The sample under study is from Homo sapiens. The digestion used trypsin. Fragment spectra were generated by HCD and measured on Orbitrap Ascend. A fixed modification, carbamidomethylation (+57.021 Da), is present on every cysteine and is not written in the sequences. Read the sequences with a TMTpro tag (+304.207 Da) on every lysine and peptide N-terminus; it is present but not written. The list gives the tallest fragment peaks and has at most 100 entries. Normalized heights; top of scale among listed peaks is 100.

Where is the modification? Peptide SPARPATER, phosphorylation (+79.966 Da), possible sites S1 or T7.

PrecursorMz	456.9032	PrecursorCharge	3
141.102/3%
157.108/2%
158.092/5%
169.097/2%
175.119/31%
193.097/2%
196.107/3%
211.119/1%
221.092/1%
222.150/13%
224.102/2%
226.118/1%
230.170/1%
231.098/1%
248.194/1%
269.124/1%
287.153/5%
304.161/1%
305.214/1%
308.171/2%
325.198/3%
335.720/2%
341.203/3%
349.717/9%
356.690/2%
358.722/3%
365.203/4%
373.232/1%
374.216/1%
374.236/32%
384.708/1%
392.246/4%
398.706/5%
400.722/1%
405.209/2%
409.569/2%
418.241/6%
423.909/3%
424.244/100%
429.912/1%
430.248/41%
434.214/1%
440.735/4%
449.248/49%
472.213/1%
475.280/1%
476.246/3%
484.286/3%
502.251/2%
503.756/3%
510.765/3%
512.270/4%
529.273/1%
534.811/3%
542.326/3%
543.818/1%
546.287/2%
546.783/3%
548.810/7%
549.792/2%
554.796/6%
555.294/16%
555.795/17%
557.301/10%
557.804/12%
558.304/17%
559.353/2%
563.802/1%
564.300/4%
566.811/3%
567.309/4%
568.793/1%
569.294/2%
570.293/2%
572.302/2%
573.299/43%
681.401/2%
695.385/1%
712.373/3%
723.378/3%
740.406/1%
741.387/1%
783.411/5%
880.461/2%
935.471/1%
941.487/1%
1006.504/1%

Answer: S1 (S(+79.97)PARPATER). It is S1, and not T7, that fits b4^2 at 398.706, y8^2 at 449.248 and y5 at 573.299.

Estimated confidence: confident, 99%
Peak assignments: y1 175.119 | y2 304.161 | y3 405.209 | y4 476.246 | y5 573.299 | y5^2 287.153 | y6^2 365.203 | y7^2 400.722 | y8^2 449.248 | b1 472.213 | b4^2 398.706 | y1-H2O 157.108 | y1-NH3 158.092 | y6-NH3 712.373 | y6-NH3^2 356.690 | y7-NH3 783.411 | y8-NH3 880.461 | y8-NH3^2 440.735 | b3-H3PO4 542.326 | b4-H3PO4^2 349.717 | b7-H3PO4^2 484.286 | b8-H3PO4^2 548.810 | precursor-H3PO4^3 424.244 | int(PA-CO) 141.102 | int(PA) 169.097 | int(TE) 231.098 | int(PAR) 325.198 | tag ion 305.214